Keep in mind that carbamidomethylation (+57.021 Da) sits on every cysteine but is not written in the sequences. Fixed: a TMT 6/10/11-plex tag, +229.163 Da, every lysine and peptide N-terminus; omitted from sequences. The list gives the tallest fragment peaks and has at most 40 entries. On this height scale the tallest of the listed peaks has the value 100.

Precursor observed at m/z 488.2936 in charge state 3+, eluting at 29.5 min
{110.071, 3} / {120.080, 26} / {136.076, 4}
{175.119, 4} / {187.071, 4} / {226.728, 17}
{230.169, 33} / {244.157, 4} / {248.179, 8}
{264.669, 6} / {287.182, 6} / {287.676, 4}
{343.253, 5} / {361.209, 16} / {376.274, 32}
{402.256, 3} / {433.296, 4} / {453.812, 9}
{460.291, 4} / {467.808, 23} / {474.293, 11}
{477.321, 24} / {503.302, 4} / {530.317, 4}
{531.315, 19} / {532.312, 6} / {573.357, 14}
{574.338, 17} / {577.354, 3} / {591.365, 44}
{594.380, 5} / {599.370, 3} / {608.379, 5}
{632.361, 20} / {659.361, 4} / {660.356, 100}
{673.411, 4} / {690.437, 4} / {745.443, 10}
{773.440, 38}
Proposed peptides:
- MIGELVNTK (confidence 0.99)
Modified residues: only the fixed ones
Precursor mass error: -2.8 ppm
Matched intensity: 74%
Bonds covered: 8 of 8
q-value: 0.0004
Matched peaks:
- GE internal, 187.071
- whole tag, 230.169
- y3-H2O++, 287.182
- y3-NH3++, 287.676
- b1, 361.209
- y1, 376.274
- y2-NH3, 460.291
- b2, 474.293
- y2, 477.321
- b3, 531.315
- b3 M+1, 532.312
- y3-H2O, 573.357
- y3-NH3, 574.338
- y3, 591.365
- a4, 632.361
- b4, 660.356
- y4-NH3, 673.411
- y4, 690.437
- a5, 745.443
- b5, 773.440

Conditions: Sample species: Arabidopsis thaliana. Peptides were generated by digestion with trypsin. Fragmentation: HCD; instrument: Q Exactive.